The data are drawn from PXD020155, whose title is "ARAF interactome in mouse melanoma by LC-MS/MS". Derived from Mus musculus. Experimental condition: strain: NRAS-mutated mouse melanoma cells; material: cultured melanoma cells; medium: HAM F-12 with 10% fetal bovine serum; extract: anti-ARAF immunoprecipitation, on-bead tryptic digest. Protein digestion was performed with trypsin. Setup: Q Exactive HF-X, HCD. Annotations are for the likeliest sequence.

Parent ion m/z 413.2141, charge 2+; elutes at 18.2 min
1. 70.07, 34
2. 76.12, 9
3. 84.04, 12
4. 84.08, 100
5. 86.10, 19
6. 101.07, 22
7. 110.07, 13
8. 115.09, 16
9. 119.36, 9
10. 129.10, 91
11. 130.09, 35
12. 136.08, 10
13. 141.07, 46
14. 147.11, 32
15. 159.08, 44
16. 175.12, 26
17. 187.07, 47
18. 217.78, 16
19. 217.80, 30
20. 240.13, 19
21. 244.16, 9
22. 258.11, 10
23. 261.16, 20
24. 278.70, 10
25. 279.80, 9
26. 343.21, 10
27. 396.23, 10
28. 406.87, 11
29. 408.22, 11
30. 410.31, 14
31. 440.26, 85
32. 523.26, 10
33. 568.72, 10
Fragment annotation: y1 = 175.12, y3 = 343.21, y4 = 440.26, b2 = 187.07, b3 = 258.11, a2 = 159.08, immonium P = 70.07, immonium Q-NH3 = 84.04, immonium Q = 101.07
Best match: ADAQPPAR
Estimated probability: 98%
Alternatives: -
Modifications: none
Chemical formula: C34H56N12O12
Calculated mass: 824.4141 Da
Explained intensity: 34%
Bonds covered: 5 of 7
Source protein: Ubinuclein-2 (Ubn2, Q80WC1)
Residues: 49-56
Precursor neutral mass: 824.414 Da
Order not shown by the fragments: A1-D2, P6-A7